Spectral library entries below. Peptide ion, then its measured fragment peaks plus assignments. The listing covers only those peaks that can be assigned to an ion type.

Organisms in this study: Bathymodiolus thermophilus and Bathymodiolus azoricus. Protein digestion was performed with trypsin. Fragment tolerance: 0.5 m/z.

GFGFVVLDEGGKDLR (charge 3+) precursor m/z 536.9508
177.14 -- 7 [a2],
205.09 -- 5 [b2],
262.29 -- 3 [b3],
288.33 -- 8 [y2],
387.94 -- 4 [y7^2],
445.28 -- 6 [y8^2],
501.97 -- 8 [y9^2],
508.28 -- 12 [b5],
509.29 -- 4 [b5 13C],
551.46 -- 33 [y10^2],
601.07 -- 48 [y11^2],
661.58 -- 3 [b13^2],
674.59 -- 11 [y12^2],
703.15 -- 100 [y13^2],
720.34 -- 2 [b7]
Match probability: 99%